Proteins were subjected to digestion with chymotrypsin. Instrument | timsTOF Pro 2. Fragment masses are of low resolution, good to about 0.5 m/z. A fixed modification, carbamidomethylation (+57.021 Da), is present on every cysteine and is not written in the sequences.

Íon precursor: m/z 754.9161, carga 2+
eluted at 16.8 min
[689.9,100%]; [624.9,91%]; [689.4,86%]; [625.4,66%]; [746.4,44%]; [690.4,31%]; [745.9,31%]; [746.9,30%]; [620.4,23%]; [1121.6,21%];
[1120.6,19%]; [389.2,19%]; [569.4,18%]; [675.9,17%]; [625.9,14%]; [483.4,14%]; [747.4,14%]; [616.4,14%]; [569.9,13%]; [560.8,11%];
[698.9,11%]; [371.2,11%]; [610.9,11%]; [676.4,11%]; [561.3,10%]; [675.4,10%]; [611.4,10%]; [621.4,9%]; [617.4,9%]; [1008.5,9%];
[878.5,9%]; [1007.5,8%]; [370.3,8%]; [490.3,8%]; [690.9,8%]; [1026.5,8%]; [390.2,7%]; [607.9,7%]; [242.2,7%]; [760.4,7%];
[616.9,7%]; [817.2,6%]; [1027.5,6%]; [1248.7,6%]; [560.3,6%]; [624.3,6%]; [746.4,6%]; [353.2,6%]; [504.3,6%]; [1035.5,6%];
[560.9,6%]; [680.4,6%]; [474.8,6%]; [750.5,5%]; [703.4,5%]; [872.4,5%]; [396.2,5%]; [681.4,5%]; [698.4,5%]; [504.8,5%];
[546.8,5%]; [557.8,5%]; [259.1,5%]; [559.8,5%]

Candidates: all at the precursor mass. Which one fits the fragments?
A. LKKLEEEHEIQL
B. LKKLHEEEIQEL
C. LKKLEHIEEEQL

B, peptide LKKLHEEEIQEL. Number of matched b and y ions: 11 for A, 17 for B and 12 for C.

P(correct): 0.99
Peak annotations: 389.2 = y(3) | 760.4 = y(6) | 1026.5 = y(8) | 698.4 = y(11)^2+ | 242.2 = b(2) | 370.3 = b(3) | 483.4 = b(4) | 620.4 = b(5) | 878.5 = b(7) | 1007.5 = b(8) | 1120.6 = b(9) | 560.8 = b(9)^2+ | 1248.7 = b(10) | 624.9 = b(10)^2+ | 371.2 = y(3)-18 | 872.4 = y(7)-17 | 1008.5 = y(8)-18 | 1121.6 = y(9)-18 | 353.2 = b(3)-17 | 689.4 = b(11)^2+ or y(11)-18^2+ | 745.9 = parent-18^2+ | 621.4 = b(5) isotope